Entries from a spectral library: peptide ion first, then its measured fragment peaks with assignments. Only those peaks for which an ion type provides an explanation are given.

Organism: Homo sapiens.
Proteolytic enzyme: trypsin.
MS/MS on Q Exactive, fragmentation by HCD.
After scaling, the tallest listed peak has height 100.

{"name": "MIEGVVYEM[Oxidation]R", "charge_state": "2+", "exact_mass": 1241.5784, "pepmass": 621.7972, "peaks": [[102.055,5,"immonium E"],[104.053,14,"immonium M"],[175.119,9,"y1"],[217.137,100,"a2"],[245.132,22,"b2"],[258.157,6,"y2-CH4SO"],[286.139,8,"int(EGV)"],[322.154,5,"y2"],[374.174,4,"b3"],[431.195,5,"b4"],[550.261,11,"y4-CH4SO"],[614.259,16,"y4"],[649.329,24,"y5-CH4SO"],[713.328,19,"y5"],[748.397,6,"y6-CH4SO"],[805.418,30,"y7-CH4SO"],[869.416,17,"y7"],[934.460,55,"y8-CH4SO"],[998.459,22,"y8"],[1047.547,4,"y9-CH4SO"]]}
Probability: 99%